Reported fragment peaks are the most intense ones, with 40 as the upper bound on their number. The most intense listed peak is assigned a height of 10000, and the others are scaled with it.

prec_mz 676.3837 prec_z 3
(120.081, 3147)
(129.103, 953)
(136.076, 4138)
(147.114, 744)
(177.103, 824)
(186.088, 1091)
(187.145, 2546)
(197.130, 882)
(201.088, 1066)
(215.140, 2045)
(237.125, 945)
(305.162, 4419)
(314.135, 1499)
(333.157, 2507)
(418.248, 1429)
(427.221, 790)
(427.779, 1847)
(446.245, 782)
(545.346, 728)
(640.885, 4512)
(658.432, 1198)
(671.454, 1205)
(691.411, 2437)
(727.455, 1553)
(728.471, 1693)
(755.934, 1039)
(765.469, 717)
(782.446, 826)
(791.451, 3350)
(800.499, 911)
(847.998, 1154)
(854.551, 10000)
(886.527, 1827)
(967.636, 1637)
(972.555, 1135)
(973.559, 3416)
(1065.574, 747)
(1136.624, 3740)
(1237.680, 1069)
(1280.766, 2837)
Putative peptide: AGGFIAETPTDIPVILREK [near certain]
Mods: none
Chemical formula: C92H151N23O28
Theoretical neutral mass: 2026.1099 Da
Precursor error: +9.6 ppm
Matched intensity: 64%
Backbone bonds with an ion: 11 of 18
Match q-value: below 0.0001
Protein match: Succinate-CoA ligase (ADP-forming) (DEACI_2823, A0A8S0W4H0)
Location: 277-295
Precursor neutral mass: 2026.129 Da
Annotated peaks:
120.081: immonium F
129.103: y1-H2O
147.114: y1
186.088: b3
197.130: int. PV
201.088: int. AE
305.162: a4
314.135: int. PTD
333.157: b4
418.248: a5
427.221: int. PTDI
427.779: y7 2+
446.245: b5
545.346: y4
640.885: y11 2+
658.432: y5
691.411: y12 2+
755.934: y13 2+
782.446: y14-H2O 2+
791.451: y14 2+
847.998: y15 2+
854.551: y7
967.636: y8
1280.766: y11

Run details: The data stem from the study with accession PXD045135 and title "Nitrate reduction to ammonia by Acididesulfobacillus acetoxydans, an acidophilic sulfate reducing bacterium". The analysed material came from Acididesulfobacillus acetoxydans. Experimental condition: strain: DSM 29876; material: cells; medium: anoxic basal medium with glycerol and yeast extract; time: mid-exponential phase; treatment: nitrate as electron acceptor (20 mM nitrate). Digest: trypsin. Instrument: Orbitrap Exploris 480 (fragmentation by HCD).